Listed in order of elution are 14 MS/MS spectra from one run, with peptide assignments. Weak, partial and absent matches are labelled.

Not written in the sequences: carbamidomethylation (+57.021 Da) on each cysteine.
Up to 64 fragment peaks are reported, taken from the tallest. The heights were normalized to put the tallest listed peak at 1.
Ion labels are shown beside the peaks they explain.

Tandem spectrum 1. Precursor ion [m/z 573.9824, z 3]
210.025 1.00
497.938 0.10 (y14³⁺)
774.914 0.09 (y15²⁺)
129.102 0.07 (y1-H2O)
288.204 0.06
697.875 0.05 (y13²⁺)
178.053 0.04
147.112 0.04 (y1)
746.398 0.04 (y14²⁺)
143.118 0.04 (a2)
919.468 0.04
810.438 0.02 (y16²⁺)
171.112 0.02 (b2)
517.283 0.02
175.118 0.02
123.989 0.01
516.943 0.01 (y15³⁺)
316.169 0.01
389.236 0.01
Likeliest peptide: VAGPGNGISHIRDGQLK via the M+1 peak
Confidence: probable, 90%
Also possible: none
Cleavages seen: 5 of 16
Residues the ladder does not order: G5-L16

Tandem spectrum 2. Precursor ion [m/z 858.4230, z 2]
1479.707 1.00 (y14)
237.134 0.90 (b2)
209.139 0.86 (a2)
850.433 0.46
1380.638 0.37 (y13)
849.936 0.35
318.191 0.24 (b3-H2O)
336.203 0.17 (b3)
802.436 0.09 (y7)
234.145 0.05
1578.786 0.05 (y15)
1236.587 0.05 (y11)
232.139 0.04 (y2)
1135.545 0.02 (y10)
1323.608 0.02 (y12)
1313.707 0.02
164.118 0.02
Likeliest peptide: HVVGSTSMDQVLTEGR
Confidence: uncertain, 60%
Also possible: HVVGSTAM[Oxidation]DQVLTEGR (uncertain, 40%)
Different peptides fit this precursor.

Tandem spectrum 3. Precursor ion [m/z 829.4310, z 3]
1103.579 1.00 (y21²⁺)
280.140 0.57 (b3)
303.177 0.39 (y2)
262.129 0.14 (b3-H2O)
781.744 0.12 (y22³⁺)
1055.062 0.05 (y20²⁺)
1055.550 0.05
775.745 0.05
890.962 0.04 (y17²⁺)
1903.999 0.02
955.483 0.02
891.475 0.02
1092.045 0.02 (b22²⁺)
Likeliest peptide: AAHPSLQLVTPGIRPAGSAQDDQR via the M+1 peak
Confidence: uncertain, 60%
Also possible: another sequence or form (uncertain, 40%)

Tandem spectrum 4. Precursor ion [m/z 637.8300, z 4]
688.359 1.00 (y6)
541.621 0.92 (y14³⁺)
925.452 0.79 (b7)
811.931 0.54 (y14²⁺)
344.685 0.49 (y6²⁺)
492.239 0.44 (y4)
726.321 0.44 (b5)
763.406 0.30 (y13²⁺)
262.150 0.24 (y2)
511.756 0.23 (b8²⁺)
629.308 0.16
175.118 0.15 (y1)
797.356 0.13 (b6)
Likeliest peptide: QYRYDAKPPEFLLTHPVTESR via the M+1 peak
Confidence: probable, 90%
Also possible: none
Cleavages seen: 8 of 20
Residues the ladder does not order: Q1-D5, P9-H15, P16-V17, T18-E19

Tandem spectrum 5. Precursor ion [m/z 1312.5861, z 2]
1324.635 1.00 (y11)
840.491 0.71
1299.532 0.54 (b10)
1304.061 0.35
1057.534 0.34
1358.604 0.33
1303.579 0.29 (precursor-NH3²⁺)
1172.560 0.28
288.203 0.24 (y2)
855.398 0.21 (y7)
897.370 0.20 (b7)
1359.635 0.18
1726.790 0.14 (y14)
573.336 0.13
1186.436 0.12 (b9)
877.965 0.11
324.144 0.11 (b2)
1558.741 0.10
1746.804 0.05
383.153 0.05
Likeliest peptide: WHTDELDCEIPCVISNHNDLR via the M+1 peak
Confidence: probable, 90%
Also possible: none
Cleavages seen: 6 of 20
Residues the ladder does not order: W1-H2, T3-D7, C8-E9, P11-I14, S15-D19, L20-R21

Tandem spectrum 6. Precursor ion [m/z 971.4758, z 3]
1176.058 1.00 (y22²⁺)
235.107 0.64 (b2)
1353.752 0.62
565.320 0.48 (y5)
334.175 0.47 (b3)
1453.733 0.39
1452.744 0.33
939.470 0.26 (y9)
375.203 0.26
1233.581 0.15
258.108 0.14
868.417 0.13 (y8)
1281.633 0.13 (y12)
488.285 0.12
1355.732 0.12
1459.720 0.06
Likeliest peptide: YAVLNPDGTTQVEEIDQVASTDGPVHR via the M+1 peak
Confidence: probable, 85%
Also possible: another sequence or form (outside chance, 15%)
Cleavages seen: 7 of 26
Residues the ladder does not order: Y1-A2, L4-N5, P6-I15, D16-V18, S20-D22, G23-R27

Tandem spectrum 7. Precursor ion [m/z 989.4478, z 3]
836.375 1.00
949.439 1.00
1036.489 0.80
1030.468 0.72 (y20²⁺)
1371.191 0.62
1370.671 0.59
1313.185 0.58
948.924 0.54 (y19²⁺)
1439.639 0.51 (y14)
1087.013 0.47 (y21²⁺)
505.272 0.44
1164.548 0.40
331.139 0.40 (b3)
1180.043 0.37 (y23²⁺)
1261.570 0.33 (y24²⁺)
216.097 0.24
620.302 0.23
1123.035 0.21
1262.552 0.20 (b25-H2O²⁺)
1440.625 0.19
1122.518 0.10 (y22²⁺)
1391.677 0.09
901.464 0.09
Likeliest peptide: WGSLYDALYGTDAISDEGGAEKGQGYNK via the M+1 peak
Confidence: favoured, 75%
Also possible: WGSLYDALYGTDAISEEGGADKGQGYNK via the M+1 peak (outside chance, 10%)
Different peptides fit this precursor.

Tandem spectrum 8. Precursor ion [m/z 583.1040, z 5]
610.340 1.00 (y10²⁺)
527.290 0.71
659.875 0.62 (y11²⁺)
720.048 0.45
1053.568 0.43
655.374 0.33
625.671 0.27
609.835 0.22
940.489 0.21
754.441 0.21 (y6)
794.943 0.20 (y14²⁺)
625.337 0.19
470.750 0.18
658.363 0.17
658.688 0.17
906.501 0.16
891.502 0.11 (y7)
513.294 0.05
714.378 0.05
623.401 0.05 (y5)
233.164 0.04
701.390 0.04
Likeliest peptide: ASYGADKMN[Deamidated]VATLGNVVSQLHMHVIVR
Confidence: favoured, 70%
Also possible: ASYGADKMNVATLGNVVSQLHMHVIVR via the M+1 peak (outside chance, 15%); another sequence or form (outside chance, 15%)
The 1 Da shift has two readings: isotope or deamidation.

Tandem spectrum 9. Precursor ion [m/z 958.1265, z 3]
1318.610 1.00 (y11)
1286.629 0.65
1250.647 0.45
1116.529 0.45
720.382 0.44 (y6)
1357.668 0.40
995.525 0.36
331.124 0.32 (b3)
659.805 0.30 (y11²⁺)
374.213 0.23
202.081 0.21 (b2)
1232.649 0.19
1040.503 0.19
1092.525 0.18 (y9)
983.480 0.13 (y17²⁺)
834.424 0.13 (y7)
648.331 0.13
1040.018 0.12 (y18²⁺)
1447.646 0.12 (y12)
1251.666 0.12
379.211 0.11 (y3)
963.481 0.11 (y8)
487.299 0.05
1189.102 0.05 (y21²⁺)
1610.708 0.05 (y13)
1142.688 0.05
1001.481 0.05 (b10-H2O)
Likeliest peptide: SNEYANLIGGKLYEPEEENPMLGFR via the M+2 peak
Confidence: secure, 98%
Also possible: none
Cleavages seen: 13 of 24
Residues the ladder does not order: S1-N2, A5-L7, G9-L12, P15-E16, P20-L22, G23-R25

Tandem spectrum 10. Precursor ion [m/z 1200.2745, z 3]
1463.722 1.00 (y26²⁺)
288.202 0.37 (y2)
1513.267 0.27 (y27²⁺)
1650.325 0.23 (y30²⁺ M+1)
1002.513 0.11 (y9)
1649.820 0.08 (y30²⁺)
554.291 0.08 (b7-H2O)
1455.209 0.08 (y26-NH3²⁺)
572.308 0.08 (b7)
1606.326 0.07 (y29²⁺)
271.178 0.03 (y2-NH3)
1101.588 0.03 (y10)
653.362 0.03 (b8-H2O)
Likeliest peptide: GGAISSVVPMVSHVDHTEHDVDILVTEQGLADLR via the M+2 peak
Confidence: uncertain, 60%
Also possible: another sequence or form (uncertain, 40%)

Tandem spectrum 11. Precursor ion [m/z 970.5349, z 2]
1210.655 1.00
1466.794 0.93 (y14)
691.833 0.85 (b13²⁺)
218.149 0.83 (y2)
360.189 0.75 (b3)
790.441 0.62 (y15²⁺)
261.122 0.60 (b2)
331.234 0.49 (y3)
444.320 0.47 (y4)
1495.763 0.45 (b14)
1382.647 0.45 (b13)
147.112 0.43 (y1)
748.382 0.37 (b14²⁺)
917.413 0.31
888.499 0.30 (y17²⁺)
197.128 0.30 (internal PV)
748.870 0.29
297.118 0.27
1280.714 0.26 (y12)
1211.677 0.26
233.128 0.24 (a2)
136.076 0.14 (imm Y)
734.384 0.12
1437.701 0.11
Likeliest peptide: YPVIGESHDDVLGILLAK via the M+1 peak
Confidence: secure, 99%
Also possible: none
Cleavages seen: 10 of 17
Residues the ladder does not order: G5-E6, S7-G13

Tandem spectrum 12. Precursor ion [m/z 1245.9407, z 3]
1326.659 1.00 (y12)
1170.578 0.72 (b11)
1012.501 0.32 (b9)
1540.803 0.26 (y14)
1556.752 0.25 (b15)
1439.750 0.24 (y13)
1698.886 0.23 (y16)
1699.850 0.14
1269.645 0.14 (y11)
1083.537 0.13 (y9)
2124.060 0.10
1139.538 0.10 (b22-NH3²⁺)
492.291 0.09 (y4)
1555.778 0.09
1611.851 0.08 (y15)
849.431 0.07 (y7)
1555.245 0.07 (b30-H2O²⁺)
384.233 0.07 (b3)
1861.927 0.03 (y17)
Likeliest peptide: QRVPANMSQTGESGITSQYSATLGVSAYELDLFGR via the M+2 peak
Confidence: favoured, 70%
Also possible: QRVPANM[Oxidation]SQTGEAGITSQYSATLGVSAYELDLFGR via the M+2 peak (outside chance, 10%); QRVPAN[Deamidated]MSQTGESGITSQYSATLGVSAYELDLFGR via the M+1 peak (outside chance, 5%); another sequence or form (outside chance, 15%)

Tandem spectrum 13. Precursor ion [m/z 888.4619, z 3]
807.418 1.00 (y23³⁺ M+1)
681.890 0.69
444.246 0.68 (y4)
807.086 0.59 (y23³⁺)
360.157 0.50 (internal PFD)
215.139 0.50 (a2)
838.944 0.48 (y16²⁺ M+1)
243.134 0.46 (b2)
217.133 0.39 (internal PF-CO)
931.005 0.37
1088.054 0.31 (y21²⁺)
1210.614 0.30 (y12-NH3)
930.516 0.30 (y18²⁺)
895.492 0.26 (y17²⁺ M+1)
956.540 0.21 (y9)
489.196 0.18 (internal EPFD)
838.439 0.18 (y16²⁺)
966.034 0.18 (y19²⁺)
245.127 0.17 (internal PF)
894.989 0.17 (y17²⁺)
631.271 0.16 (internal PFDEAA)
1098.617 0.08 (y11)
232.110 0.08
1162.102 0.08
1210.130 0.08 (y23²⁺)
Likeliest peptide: IEPFDEAALTAYLEAAGVKVEPAEK via the M+2 peak
Confidence: probable, 90%
Also possible: none
Cleavages seen: 9 of 24
Residues the ladder does not order: I1-E2, P3-F4, D5-E6, T10-E14, G17-E21, P22-K25

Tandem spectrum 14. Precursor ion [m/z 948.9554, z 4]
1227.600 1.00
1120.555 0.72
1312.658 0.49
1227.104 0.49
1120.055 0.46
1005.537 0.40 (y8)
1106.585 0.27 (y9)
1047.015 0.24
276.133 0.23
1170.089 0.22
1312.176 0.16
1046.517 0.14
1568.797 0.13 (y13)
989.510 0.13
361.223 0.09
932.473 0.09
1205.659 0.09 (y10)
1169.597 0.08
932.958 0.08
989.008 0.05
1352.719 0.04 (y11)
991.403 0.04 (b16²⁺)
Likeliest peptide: NHFQSLQQHWDANEMDKISEFVTPQMLEFLK via the M+2 peak
Confidence: uncertain, 55%
Also possible: another sequence or form (uncertain, 45%)

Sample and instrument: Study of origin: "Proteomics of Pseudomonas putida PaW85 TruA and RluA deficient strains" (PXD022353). Origin (species): Pseudomonas putida KT2440. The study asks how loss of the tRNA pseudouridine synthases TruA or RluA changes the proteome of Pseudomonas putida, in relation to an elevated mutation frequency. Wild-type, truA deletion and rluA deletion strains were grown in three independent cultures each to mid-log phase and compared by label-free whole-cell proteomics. The sample: strain: PaW85 (KT2440 isogenic); material: whole cells; genotype: truA deletion; medium: M9 glucose + casamino acids; time: mid-log phase. The enzyme used for digestion was trypsin. These spectra were measured on LTQ Orbitrap XL.